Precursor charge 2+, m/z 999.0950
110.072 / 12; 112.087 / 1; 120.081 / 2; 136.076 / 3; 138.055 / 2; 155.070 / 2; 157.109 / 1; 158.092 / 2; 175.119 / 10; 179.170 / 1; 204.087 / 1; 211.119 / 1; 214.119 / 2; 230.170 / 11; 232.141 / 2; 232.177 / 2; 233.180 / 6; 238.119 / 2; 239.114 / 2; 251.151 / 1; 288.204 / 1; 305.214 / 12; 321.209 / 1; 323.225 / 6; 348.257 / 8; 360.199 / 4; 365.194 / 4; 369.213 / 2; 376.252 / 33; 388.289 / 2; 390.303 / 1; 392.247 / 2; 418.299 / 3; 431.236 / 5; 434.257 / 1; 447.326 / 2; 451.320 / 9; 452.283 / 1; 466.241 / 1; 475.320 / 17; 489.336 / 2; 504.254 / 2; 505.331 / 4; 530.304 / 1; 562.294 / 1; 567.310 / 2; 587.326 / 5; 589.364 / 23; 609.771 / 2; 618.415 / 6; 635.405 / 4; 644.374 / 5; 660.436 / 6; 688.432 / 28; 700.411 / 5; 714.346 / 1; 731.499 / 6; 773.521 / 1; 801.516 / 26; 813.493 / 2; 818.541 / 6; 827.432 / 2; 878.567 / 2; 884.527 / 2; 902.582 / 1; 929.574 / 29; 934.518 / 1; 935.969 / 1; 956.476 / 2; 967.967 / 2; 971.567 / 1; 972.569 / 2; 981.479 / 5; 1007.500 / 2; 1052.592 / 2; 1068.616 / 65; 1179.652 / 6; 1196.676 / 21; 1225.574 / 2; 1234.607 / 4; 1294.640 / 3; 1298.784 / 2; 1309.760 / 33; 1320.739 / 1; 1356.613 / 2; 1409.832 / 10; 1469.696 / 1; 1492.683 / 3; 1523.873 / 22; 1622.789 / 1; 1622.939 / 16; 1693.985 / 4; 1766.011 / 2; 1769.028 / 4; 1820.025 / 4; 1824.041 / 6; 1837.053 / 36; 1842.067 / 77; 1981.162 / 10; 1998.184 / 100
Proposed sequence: (tmtpro)-AVNVLQPSAIIGVAGAGR
Estimated confidence: confident
Modified residues: a TMTpro tag on the N-terminus
Theoretical neutral mass: 1996.1754 Da
Intensity explained: 44%
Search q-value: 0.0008
Protein: Malic enzyme (ME2, A0A9F5MRL0)
Organism: Python bivittatus
Measured neutral mass: 1996.175 Da
Peak assignments:
y1: 175.119
y2: 232.141
y4: 360.199
y5: 431.236
y6: 530.304
y7: 587.326
y8: 700.411
y9: 813.493
y10: 884.527
y11: 971.567
y12: 1068.616
y13: 1196.676
y14: 1309.760
b1: 376.252
b2: 475.320
b3: 589.364
b4: 688.432
b5: 801.516
b6: 929.574
y1-H2O: 157.109
y1-NH3: 158.092
y10-NH3++: 434.257
y13-NH3: 1179.652
a1: 348.257
a2: 447.326
a4: 660.436
a5: 773.521
int. VN: 214.119
int. PSAI: 369.213
imm(R-NH3): 112.087
cleaved tag: 305.214

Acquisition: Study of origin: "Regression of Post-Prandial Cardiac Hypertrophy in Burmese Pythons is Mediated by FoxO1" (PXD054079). The sample was obtained from Python bivittatus. Conditions of this sample: material: heart ventricle tissue; mixed: pooled feeding timepoints (TMT multiplex). Enzyme used for proteolysis: trypsin. The measurements were made on Q Exactive HF-X. Processing: isotope clusters collapsed and converted to charge 1; other peaks left as measured.